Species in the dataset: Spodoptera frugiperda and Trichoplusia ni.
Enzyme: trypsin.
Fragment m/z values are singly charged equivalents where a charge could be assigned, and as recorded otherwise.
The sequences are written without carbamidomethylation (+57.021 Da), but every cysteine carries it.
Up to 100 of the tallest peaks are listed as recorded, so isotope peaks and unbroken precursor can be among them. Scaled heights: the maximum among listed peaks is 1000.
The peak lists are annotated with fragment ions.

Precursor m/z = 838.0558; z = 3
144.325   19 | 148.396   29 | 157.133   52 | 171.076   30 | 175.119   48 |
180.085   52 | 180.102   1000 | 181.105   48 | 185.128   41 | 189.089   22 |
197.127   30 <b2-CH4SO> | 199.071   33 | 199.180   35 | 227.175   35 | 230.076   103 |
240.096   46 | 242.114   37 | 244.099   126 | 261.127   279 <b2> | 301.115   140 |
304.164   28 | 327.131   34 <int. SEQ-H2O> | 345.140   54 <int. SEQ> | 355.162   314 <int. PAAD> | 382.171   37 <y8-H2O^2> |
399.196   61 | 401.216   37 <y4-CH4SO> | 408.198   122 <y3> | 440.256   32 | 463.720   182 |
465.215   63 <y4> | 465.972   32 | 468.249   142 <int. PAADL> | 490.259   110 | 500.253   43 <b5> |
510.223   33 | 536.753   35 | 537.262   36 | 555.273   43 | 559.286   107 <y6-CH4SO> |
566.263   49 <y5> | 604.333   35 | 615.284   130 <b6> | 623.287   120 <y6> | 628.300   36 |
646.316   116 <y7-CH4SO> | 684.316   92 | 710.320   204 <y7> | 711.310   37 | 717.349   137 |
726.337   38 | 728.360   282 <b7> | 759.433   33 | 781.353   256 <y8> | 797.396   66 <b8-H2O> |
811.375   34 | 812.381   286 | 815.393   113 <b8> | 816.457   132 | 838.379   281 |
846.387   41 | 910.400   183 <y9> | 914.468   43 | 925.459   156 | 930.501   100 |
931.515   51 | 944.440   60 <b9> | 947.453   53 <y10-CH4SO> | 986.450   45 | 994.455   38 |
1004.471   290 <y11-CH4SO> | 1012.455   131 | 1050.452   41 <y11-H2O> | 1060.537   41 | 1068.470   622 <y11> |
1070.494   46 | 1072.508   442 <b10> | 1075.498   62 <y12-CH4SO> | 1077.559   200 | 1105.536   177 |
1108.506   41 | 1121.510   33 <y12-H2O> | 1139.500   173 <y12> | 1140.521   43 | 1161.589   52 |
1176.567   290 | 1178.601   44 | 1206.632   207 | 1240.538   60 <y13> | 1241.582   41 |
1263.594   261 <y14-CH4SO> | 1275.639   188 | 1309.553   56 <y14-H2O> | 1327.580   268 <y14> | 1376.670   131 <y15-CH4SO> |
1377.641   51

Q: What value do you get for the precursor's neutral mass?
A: The m/z less the proton mass (1.00728), all multiplied by 3, is 2511.146 Da.

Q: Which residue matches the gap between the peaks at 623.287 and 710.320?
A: The gap amounts to 87.033; the matching residue is serine (S) at residue mass 87.032.

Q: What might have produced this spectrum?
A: {"IM[Oxidation]PAADLSEQISTAGTEASGTGNM[Oxidation]K": "99%"}

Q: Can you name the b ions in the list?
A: b2, b5, b6, b7, b8, b9 and b10.

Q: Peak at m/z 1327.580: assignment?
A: m/z 1327.580 is labelled y14, which refers to the last 14 residues (STAGTEASGTGNMK), charge 1+.